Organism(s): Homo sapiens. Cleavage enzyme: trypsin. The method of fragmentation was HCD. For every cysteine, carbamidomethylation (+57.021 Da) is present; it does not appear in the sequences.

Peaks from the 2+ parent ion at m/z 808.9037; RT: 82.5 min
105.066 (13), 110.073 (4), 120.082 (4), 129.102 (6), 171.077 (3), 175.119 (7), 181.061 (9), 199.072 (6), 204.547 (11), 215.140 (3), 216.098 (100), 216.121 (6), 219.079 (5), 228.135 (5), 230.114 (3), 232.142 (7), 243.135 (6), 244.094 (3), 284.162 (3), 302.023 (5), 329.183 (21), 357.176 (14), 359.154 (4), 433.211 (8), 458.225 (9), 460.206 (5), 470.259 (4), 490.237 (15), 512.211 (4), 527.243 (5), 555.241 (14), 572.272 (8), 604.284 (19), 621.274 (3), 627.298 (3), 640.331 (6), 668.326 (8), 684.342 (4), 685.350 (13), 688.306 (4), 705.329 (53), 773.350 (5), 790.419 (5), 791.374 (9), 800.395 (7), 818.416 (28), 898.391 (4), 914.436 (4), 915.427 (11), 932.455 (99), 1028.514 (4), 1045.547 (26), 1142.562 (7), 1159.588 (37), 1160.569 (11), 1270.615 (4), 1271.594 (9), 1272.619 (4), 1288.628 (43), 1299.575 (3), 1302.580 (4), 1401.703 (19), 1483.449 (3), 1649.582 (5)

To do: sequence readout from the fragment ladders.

For the precursor at m/z 808.9037 in charge state 2+, the neutral mass is 1615.793 Da.

The y-ion series, read from the C-terminus, with a start of 19.018 (water plus a proton):
y1 175.119: +156.101 = R
y2 232.142: +57.023 = G
y4 433.211: +201.069 = tentatively N + S, order unknown
y5 490.237: +57.026 = G
y6 604.284: +114.047 = N
y7 705.329: +101.045 = T
y8 818.416: +113.087 = L/I
y9 932.455: +114.039 = N
y10 1045.547: +113.092 = L/I
y11 1159.588: +114.041 = N
y12 1288.628: +129.040 = E
y13 1401.703: +113.075 = L/I
Difference between MH+ and the last y ion: 215.10 = tentatively N + T, or Q + S, order unknown

From a start of one proton (1.007), the b ions read from the N-terminal end:
b2 216.098: +215.091 = tentatively N + T, or Q + S, order unknown
b3 329.183: +113.085 = L/I
b4 458.225: +129.042 = E
b5 572.272: +114.047 = N
b6 685.350: +113.078 = L/I

That gives [215.091 Da]LENLNLTNG[201.069 Da]GR; these steps do not settle the rest. Any L could be I.

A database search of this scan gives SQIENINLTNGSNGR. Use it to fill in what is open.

215.091 Da is SQ, whose residues add up to 215.091.
201.069 Da is SN, whose residues add up to 201.075.
Its calculated mass is 1615.791 Da, and the precursor gives 1615.793.

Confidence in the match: 99%
Ions assigned:
m/z 175.119: y1
m/z 232.142: y2
m/z 433.211: y4
m/z 490.237: y5
m/z 604.284: y6
m/z 705.329: y7
m/z 818.416: y8
m/z 932.455: y9
m/z 1045.547: y10
m/z 1159.588: y11
m/z 1288.628: y12
m/z 1401.703: y13
m/z 216.098: b2
m/z 329.183: b3
m/z 458.225: b4
m/z 572.272: b5
m/z 685.350: b6
m/z 688.306: y7-NH3
m/z 914.436: y9-H2O
m/z 915.427: y9-NH3
m/z 1028.514: y10-NH3
m/z 1142.562: y11-NH3
m/z 1270.615: y12-H2O
m/z 1271.594: y12-NH3
m/z 199.072: b2-NH3
m/z 555.241: b5-NH3
m/z 668.326: b6-NH3
m/z 800.395: precursor-NH3++
m/z 215.140: internal LT
m/z 228.135: internal NI
m/z 243.135: internal IE
m/z 244.094: internal EN
m/z 357.176: internal IEN
m/z 470.259: internal IENI